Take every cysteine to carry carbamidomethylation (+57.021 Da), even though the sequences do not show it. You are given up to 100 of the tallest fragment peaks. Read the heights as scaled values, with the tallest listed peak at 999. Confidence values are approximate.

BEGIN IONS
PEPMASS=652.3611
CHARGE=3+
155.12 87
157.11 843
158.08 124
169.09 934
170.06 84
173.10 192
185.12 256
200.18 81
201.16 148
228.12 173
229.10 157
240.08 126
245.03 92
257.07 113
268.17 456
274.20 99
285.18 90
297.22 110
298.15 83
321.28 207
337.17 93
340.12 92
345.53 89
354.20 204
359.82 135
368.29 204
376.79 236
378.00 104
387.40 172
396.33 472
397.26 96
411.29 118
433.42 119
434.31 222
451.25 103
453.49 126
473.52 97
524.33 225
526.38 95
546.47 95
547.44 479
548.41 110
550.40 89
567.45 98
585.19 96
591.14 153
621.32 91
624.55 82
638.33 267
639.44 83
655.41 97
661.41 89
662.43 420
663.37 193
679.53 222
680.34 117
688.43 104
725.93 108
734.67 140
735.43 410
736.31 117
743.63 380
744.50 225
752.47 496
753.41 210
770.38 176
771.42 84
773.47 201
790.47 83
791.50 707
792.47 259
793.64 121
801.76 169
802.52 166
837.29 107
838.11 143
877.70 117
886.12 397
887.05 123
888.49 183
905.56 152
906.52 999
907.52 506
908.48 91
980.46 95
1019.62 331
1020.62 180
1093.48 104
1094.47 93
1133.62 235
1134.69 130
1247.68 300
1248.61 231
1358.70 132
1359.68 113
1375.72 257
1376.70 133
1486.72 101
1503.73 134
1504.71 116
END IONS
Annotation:
155.12	y1 +K[Label:13C(6)15N(2)]
321.28	y2 +R[Label:13C(6)15N(4)]
434.31	y3 +I
547.44	y4 +L
274.20	y4^2
662.43	y5 +D
791.50	y6 +E
396.33	y6^2
906.52	y7 +D
1019.62	y8 +L
1133.62	y9 +N
567.45	y9^2
1247.68	y10 +N
624.55	y10^2
1375.72	y11 +Q
688.43	y11^2
752.47	y12^2 +Q
886.12	y15^2 +PAV
185.12	b2 +AL
773.47	y6-18
888.49	y7-18
1358.70	y11-17
1486.72	y12-17
743.63	y12-18^2
638.33	b12-18^2
157.11	a2
1503.73	y12 or b14-18
548.41	y4 iso1
663.37	y5 iso1
792.47	y6 iso1
907.52	y7 iso1
1020.62	y8 iso1
1134.69	y9 iso1
1248.61	y10 iso1
1359.68	y11-17 iso1
1376.70	y11 iso1
Proposed peptide: ALPAVQQNNLDEDLIR[Label:13C(6)15N(4)]K[Label:13C(6)15N(2)]
Conf.: 0.99
PTMs: a heavy SILAC label on R16 and a heavy SILAC label on K17
Chemical formula: C71[13C]12H141N19[15N]6O28
Mass error: +0.6 ppm
Intensity explained: 52%
Backbone bonds with an ion: 13 of 16
From protein: Ubiquitin-like modifier-activating enzyme 1 (UBA1, P22314)
Measured neutral mass: 1954.061 Da
Order not shown by the fragments: A1-L2, P3-V5

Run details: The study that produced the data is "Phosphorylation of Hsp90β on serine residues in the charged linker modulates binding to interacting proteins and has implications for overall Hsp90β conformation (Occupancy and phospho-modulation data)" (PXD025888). Organism of origin: Homo sapiens. The experiment used Orbitrap Fusion as its mass spectrometer. Fragments were measured at unit resolution, so match them within 0.5 m/z.